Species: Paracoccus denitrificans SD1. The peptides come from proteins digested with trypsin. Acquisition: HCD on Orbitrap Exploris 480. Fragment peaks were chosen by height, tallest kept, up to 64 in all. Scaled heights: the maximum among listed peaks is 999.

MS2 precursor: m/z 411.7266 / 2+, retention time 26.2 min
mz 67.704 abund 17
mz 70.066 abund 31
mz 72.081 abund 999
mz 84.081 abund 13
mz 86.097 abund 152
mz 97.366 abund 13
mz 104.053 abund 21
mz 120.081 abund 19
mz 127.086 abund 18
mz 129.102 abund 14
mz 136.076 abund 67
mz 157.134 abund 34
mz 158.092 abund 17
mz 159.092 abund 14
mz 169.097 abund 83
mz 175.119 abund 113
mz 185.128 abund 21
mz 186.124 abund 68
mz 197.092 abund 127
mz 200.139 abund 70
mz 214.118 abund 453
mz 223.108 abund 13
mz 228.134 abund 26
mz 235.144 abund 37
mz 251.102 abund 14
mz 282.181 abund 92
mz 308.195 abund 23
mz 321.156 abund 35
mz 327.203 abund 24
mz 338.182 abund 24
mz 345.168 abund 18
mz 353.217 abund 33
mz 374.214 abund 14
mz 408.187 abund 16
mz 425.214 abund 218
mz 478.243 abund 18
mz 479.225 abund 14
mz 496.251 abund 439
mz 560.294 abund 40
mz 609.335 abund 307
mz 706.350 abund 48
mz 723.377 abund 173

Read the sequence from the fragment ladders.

With m/z 411.7266 and charge 2+, the precursor has a neutral mass of 821.439 Da.

y ladder from the C-terminus, baseline water + proton = 19.018:
y1 175.119: +156.101 = R
y2 338.182: +163.063 = Y
y3 425.214: +87.032 = S
y4 496.251: +71.037 = A
y5 609.335: +113.084 = L/I
y6 723.377: +114.042 = N
From the final y ion to the whole peptide (MH+): 99.07 = V

b series, N-terminal residue first, counted from a proton (1.007):
b2 214.118: +213.111 = a gap consistent with G + R, or N + V
b3 327.203: +113.085 = L/I

The peptide VNIASYR is the match, with a theoretical mass of 821.440 Da. The masses do not tell L from I, so that choice is not read from the ladders.

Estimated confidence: secure
Peaks accounted for:
72.081,immonium V
214.118,b2
496.251,y4
609.335,y5
425.214,y3
723.377,y6
86.097,immonium L/I
197.092,b2-NH3
175.119,y1
200.139,int(NI-CO)
186.124,a2
136.076,immonium Y
706.350,y6-NH3
321.156,y2-NH3
157.134,int(IA-CO)
228.134,int(NI)
327.203,b3
338.182,y2
185.128,int(IA)
478.243,y4-H2O
158.092,y1-NH3
408.187,y3-NH3
251.102,int(SY)
479.225,y4-NH3
223.108,int(SY-CO)